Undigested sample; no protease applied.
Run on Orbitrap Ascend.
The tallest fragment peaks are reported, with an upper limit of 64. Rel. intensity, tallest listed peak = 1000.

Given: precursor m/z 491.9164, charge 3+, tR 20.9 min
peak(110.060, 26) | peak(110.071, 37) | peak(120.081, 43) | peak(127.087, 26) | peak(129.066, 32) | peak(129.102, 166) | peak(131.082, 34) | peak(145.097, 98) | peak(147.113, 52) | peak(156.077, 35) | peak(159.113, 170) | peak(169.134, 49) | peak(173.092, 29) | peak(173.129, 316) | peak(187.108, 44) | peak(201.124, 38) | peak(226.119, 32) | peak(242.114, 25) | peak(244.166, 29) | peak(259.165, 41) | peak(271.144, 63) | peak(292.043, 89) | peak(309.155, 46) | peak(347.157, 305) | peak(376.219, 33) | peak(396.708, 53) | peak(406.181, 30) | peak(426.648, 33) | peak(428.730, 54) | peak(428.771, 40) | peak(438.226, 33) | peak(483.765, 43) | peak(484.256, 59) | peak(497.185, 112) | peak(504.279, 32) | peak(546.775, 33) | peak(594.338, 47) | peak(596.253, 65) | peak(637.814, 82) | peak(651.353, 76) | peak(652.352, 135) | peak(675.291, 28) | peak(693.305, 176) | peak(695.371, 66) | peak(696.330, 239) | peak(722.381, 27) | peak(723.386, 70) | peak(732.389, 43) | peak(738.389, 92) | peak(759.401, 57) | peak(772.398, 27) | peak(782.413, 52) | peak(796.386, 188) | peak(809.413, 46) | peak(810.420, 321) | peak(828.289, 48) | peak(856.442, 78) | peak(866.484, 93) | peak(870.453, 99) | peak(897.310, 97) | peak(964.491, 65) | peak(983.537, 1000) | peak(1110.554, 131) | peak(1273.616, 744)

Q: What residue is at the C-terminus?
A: Y = tyrosine.

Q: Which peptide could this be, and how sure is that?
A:
- TVYEDKSGKQRY: high

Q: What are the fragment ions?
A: y4 594.338 | y5 +G 651.353 | y6 +S 738.389 | y7 +K 866.484 | y9 +ED 1110.554 | y10 +Y 1273.616 | b2 +TV 201.124 | y8-NH3 964.491 | y9-H2O²⁺ 546.775 | a2 173.129
Likely interfering peptide: ATSAFQTQK, charge 2, m/z 491.25; its peaks: y1 147.113 | b2 173.092 | y3 376.219 | y4 504.279 | y6 722.381 | y7 809.413